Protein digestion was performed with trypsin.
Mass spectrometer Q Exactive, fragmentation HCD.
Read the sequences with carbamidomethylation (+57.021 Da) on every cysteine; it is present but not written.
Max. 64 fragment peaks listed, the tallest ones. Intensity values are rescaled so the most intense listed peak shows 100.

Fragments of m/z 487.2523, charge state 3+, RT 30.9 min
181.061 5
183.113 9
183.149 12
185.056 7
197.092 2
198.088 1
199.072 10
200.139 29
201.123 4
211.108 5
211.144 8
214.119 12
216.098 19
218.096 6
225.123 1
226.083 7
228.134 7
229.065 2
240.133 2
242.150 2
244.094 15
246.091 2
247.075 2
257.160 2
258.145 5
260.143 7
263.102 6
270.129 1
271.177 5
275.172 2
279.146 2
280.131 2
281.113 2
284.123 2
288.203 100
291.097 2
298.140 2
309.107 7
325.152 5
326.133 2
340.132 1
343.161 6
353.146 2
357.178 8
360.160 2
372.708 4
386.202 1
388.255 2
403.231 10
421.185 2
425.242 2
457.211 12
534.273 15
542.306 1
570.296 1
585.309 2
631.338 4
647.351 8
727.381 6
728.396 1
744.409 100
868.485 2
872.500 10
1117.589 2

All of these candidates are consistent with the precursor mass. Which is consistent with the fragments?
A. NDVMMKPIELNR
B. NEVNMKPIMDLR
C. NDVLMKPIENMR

B, sequence NEVNMKPIMDLR. Looking at matched b and y ions, we get 1 for A, 10 for B and 0 for C.

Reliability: 99%
Matched peaks: 288.20 y2; 403.23 y3; 534.27 y4; 647.35 y5; 744.41 y6; 372.71 y6++; 872.50 y7; 1117.59 y9; 244.09 b2; 343.16 b3; 271.18 y2-NH3; 386.20 y3-NH3; 727.38 y6-NH3; 226.08 b2-H2O; 325.15 b3-H2O; 326.13 b3-NH3; 216.10 a2; 183.15 internal PI-CO; 211.14 internal PI; 214.12 internal VN; 218.10 internal NM-CO; 246.09 internal NM; 247.08 internal MD; 260.14 internal MK; 360.16 internal IMD; 457.21 internal PIMD; 570.30 internal PIMDL